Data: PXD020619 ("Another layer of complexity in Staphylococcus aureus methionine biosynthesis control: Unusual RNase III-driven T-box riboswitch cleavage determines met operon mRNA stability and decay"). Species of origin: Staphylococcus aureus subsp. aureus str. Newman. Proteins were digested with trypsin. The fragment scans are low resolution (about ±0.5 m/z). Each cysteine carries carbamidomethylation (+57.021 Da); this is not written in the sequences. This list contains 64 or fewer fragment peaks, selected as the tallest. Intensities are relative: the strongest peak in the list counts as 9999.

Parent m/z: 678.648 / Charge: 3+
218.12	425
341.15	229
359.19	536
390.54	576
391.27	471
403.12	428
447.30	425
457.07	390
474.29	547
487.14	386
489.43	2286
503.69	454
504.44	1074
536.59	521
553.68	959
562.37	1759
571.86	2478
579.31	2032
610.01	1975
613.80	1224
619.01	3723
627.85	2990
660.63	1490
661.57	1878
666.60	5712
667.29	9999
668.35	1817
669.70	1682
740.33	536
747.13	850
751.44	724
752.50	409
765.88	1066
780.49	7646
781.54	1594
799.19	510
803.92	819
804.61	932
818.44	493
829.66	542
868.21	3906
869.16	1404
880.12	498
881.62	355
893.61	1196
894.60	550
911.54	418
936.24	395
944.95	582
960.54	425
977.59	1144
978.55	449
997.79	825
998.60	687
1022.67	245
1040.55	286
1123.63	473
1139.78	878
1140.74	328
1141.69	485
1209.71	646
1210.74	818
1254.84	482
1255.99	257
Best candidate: TKNDEDYSSTILYNNEK
Probability correct: 0.99
Elemental formula: C86H132N22O35 | Calculated mass: 2032.9225 Da | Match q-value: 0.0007 | Neutral mass: 2032.922 Da | Order not fixed by the main ion series: T1-D6, Y7-S9, E16-K17
Peak labels: 667.29 is y5, 780.49 is y6, 666.60 is y11++, 619.01 is b11-H2O++, 627.85 is b11++, 668.35 is y5 M+1, 562.37 is b10-H2O++, 781.54 is y6 M+1, 893.61 is y7, 977.59 is y8-NH3, 504.44 is y4, 765.88 is b13++, 894.60 is y7 M+1, 880.12 is b15++, 1141.69 is b10, 1123.63 is b10-H2O, 978.55 is y8-NH3 M+1, 447.30 is y7++, 1040.55 is b9